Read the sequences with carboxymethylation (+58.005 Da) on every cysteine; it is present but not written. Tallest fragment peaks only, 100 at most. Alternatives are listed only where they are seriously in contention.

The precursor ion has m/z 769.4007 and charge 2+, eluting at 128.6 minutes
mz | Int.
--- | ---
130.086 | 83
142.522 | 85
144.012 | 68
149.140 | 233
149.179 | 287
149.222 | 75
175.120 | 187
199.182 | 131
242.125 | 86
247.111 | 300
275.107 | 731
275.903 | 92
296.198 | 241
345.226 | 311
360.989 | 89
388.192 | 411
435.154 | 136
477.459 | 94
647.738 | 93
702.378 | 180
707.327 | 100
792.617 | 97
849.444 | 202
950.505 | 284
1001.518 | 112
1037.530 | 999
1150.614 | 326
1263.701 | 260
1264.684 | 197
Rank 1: LCLISTFLEDGIR
Confidence: confident
Could also be: none close
Modified residues: only the fixed ones
Chemical formula: C68H112N16O22S
Calculated mass: 1536.7858 Da
Bonds covered: 8 of 12
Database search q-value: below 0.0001
Measured neutral mass: 1536.787 Da
Residues the ladder does not order: L1-C2, L8-D10, G11-I12
What each peak is: y1 175.12, y3 345.23, y6 702.38, y7 849.44, y8 950.51, y9 1037.53, y10 1150.61, y11 1263.70, b2 275.11, b3 388.19, a2 247.11

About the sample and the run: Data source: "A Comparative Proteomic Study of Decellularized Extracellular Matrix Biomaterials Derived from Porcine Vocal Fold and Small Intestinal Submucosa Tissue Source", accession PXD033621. The sample material stems from Sus scrofa. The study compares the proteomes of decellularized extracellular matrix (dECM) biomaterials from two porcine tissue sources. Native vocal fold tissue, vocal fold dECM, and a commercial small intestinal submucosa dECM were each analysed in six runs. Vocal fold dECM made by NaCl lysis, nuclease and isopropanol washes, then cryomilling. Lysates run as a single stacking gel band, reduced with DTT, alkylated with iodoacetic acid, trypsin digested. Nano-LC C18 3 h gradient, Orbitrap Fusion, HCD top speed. Sample details: material: vocal fold; treatment: decellularized. Digestion protease: trypsin. The instrument was Orbitrap Fusion.